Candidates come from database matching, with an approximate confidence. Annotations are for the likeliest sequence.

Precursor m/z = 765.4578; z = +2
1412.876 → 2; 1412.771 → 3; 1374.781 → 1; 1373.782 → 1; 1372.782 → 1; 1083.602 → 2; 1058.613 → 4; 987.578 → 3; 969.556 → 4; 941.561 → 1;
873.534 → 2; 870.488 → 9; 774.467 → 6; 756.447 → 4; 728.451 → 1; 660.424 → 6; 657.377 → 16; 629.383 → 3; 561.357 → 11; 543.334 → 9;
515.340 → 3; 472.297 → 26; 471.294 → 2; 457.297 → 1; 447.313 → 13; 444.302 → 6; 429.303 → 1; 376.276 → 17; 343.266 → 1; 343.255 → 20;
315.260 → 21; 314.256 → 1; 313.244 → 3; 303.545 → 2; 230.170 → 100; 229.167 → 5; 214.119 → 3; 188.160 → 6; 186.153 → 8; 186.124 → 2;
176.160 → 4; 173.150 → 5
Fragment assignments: y1 = 376.276; y2 = 447.313; y3 = 561.357; y4 = 660.424; y5 = 774.467; y6 = 873.534; y7 = 987.578; y8 = 1058.613; b1 = 343.255; b2 = 472.297; b3 = 543.334; b4 = 657.377; b5 = 756.447; b6 = 870.488; b7 = 969.556; b8 = 1083.602; y2-H2O = 429.303; a1 = 315.260; a2 = 444.302; a3 = 515.340; a4 = 629.383; a5 = 728.451; a7 = 941.561; int. NV-CO = 186.124; int. NV = 214.119; intact tag = 230.170
Likeliest peptide: [TMT6plex]-IEANVNVNAK[TMT6plex]
Confidence: 99%
Modified residues: a TMT 6/10/11-plex tag on the N-terminus and a TMT 6/10/11-plex tag on K10 | Monoisotopic mass: 1528.8979 Da | Precursor error: +2.1 ppm | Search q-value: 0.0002 | Taxon: Emiliania huxleyi | Order not fixed by the main ion series: none

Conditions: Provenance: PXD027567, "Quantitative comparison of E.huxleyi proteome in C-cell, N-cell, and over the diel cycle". The sample under study is from Emiliania huxleyi. Proteins were proteolysed with trypsin. For these measurements the instrument was Q Exactive HF and fragmentation was done by HCD.